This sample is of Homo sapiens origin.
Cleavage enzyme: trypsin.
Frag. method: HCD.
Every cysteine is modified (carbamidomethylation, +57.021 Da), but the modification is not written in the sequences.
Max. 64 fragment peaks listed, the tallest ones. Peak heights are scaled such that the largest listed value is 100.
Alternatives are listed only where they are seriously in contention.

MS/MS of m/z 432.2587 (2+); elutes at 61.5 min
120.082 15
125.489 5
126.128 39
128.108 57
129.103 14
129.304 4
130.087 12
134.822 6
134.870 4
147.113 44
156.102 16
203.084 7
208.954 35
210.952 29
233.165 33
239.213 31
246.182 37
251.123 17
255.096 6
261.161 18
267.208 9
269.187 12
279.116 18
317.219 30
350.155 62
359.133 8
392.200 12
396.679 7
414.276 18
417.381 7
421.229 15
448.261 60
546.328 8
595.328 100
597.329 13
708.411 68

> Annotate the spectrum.
y1 +K	147.11
y2 +V	246.18
y3 +A	317.22
y4 +M	448.26
y5 +F	595.33
y6 +L	708.41
b1 +[Acetyl]-L	156.10
b2 +L	269.19
y1-18	129.10
y1-17	130.09
a1	128.11
int. MA	203.08
int. LF-28	233.17
int. FM-28	251.12
int. LF	261.16
int. FM	279.12
int. FMA	350.16
int. LFM	392.20
imm. F	120.08

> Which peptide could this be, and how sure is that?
{"[Acetyl]-LLFMAVK": "99%"}